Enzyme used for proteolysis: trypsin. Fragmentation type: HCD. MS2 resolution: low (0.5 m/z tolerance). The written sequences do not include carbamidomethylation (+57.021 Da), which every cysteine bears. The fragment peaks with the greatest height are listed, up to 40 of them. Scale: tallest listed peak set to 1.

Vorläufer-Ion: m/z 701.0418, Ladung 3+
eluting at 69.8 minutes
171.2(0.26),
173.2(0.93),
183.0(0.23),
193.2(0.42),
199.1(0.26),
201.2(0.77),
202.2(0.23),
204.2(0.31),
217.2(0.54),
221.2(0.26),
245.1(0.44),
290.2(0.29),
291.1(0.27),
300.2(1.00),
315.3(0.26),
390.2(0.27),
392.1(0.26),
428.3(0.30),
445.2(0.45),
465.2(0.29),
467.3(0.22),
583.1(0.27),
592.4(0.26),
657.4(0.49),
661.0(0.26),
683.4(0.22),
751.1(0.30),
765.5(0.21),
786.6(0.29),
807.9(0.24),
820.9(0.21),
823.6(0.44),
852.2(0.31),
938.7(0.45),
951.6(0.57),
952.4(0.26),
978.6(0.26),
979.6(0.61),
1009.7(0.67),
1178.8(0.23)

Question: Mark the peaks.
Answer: 390.2 y4 | 245.1 y5^2+ +V | 657.4 y7 +PA | 751.1 y16^2+ | 786.6 y17^2+ +A | 852.2 y18^2+ +M | 201.2 b2 +SL | 300.2 b3 +V | 183.0 b2-H2O | 173.2 a2 | 467.3 y9^2+ or y15^3+

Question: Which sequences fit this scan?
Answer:
#1 SLVVMATGGTGGHIYPAVATAK (99%)

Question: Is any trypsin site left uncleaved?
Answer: None were missed.